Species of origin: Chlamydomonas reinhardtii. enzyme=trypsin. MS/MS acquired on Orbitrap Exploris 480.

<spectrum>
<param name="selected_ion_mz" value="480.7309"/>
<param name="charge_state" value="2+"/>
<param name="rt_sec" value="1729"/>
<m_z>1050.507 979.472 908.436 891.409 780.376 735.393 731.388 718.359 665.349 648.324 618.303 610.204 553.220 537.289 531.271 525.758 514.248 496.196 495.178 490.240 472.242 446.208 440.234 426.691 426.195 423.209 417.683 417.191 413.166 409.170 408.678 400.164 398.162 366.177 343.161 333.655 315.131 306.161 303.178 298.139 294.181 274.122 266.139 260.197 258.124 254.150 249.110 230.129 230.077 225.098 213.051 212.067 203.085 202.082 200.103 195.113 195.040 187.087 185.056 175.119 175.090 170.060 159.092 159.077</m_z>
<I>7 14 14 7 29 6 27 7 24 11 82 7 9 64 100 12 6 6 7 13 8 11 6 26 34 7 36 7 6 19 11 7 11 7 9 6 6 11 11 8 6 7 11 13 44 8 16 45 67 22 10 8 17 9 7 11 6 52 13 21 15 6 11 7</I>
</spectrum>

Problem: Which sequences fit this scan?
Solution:
#1 DNLSPVC(cam)R	98%

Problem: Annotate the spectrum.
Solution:
175.119,y1
202.082,a2
212.067,b2-H2O
213.051,b2-NH3
230.077,b2
266.139,y4^2
343.161,b3
413.166,b4-NH3
417.191,y3-NH3
514.248,y4-NH3
531.271,y4
618.303,y5
731.388,y6

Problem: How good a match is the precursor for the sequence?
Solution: Referenced to the computed m/z of 480.7320, the error is -2.3 ppm.

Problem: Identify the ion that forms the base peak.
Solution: The peak at m/z 531.271 belongs to y4, i.e. the last 4 residues (PVCR), charge 1+.

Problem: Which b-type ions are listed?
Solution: b2 and b3.

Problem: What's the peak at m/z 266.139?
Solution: For m/z 266.139, the assignment is y4^2: the last 4 residues (PVCR), charge 2+.